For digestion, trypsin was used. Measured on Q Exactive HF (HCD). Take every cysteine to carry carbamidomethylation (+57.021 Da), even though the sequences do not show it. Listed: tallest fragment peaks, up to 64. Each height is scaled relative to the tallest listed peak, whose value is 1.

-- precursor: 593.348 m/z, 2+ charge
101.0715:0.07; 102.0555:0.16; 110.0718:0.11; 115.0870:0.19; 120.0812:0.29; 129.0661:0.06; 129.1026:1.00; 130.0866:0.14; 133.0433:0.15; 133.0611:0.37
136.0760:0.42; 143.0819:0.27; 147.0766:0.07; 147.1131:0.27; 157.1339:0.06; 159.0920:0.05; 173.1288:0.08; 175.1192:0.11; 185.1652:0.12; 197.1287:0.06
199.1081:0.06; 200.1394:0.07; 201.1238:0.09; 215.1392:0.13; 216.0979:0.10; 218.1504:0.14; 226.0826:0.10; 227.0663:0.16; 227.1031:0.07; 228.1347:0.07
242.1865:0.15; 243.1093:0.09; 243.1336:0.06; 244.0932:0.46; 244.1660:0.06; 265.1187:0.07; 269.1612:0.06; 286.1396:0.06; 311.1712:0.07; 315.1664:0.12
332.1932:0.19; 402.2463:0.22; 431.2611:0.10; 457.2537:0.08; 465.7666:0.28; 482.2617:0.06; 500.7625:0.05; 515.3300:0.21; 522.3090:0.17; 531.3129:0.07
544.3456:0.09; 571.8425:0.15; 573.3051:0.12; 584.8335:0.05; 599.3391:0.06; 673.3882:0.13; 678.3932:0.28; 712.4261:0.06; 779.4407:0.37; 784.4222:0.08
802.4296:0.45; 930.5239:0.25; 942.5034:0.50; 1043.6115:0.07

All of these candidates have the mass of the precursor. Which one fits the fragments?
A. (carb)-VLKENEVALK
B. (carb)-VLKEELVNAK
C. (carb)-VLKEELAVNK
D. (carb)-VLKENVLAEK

The peptide is (carb)-VLKEELVNAK (B).

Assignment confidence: high
Ion assignments:
  102.0555 immonium E
  115.0870 a1
  129.1026 y1-H2O
  130.0866 y1-NH3
  143.0819 b1
  147.1131 y1
  200.1394 y2-H2O
  201.1238 y2-NH3
  218.1504 y2
  315.1664 y3-NH3
  332.1932 y3
  431.2611 y4
  457.2537 y8-NH3²⁺
  465.7666 y8²⁺
  522.3090 y9²⁺
  544.3456 y5
  584.8335 parent-NH3²⁺
  673.3882 y6
  784.4222 y7-H2O
  802.4296 y7
  930.5239 y8
  1043.6115 y9